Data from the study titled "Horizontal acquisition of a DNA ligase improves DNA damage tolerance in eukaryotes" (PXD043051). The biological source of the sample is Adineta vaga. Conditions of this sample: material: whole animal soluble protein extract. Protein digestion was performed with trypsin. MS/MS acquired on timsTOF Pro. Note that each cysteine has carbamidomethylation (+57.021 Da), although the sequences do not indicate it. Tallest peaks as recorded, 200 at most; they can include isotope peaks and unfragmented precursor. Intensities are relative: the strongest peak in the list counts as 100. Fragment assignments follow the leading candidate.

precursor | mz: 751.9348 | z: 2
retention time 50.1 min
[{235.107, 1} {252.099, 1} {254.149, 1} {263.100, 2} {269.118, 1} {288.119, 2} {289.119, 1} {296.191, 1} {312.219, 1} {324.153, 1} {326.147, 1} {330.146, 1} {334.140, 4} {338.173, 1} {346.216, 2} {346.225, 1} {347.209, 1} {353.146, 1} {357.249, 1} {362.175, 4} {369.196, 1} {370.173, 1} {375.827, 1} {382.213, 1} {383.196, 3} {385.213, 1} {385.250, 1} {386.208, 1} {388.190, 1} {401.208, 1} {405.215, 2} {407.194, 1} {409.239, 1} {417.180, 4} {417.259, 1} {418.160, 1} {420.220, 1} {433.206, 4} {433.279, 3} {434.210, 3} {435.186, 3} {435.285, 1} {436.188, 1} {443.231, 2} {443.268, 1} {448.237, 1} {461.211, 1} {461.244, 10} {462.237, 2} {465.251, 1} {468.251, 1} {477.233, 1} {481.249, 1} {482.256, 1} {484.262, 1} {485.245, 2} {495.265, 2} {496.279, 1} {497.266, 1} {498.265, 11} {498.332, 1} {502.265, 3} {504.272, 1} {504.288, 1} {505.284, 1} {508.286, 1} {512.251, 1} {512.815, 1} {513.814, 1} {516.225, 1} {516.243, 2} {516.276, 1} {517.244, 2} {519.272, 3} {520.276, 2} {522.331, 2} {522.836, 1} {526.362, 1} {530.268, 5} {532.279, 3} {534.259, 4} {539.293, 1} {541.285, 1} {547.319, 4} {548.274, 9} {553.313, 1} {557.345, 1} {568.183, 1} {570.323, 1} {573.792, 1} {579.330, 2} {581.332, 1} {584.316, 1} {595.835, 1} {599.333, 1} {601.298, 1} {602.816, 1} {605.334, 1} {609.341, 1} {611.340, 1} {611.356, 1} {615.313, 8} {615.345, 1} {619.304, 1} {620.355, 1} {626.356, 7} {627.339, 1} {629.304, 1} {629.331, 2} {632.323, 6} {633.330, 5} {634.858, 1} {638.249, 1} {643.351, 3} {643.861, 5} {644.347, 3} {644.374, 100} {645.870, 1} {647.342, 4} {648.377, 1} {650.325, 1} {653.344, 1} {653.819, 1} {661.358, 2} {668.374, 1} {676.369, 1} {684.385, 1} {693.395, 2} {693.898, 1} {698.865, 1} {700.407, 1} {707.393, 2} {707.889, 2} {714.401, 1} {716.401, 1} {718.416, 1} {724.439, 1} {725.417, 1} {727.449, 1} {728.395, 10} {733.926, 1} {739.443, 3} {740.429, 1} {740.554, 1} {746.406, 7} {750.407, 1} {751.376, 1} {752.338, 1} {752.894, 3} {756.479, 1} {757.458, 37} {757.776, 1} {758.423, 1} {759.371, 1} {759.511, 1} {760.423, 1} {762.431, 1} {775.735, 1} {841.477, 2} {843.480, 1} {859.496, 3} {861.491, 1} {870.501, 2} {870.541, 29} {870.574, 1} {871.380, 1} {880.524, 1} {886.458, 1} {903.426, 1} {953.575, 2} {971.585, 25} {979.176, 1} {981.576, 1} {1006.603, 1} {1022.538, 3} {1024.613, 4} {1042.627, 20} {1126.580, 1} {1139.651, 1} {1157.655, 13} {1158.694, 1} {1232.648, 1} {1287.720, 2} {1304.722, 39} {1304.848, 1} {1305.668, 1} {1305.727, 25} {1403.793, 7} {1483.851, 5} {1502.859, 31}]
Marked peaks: 433.279 [y4]; 547.319 [y5]; 644.374 [y6]; 757.458 [y7]; 870.541 [y8]; 971.585 [y9]; 1042.627 [y10]; 1157.655 [y11]; 579.330 [y11^2]; 1304.722 [y12]; 1403.793 [y13]; 346.216 [b3]; 461.244 [b4]; 532.279 [b5]; 746.406 [b7]; 859.496 [b8]; 626.356 [y6-H2O]; 627.339 [y6-NH3]; 739.443 [y7-H2O]; 740.429 [y7-NH3]; 953.575 [y9-H2O]; 1024.613 [y10-H2O]; 512.815 [y10-H2O^2]; 1139.651 [y11-H2O]; 570.323 [y11-H2O^2]; 643.861 [y12-H2O^2]; 693.395 [y13-H2O^2]; 443.231 [b4-H2O]; 615.313 [b6-H2O]; 728.395 [b7-H2O]; 841.477 [b8-H2O]; 718.416 [a7]; 1502.859 [p]; 288.119 [internal-DAT]; 334.140 [internal-FDA]; 362.175 [internal-VFD]; 370.173 [internal-PNTG]; 433.206 [internal-VFDA]; 435.186 [internal-FDAT]; 498.265 [internal-PNTGK]; 436.188 [internal-FDAT M+1]; 693.898 [y13-H2O^2 M+1]; 1305.727 [y12 M+1]
Call: VVFDATLIPNTGKK (secure, 99%)
Calculated mass: 1501.8504 Da | Error: +3.1 ppm | Bond coverage: 10 of 13 | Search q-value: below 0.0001 | Measured neutral mass: 1501.855 Da | Stretches of unproven order: T11-K14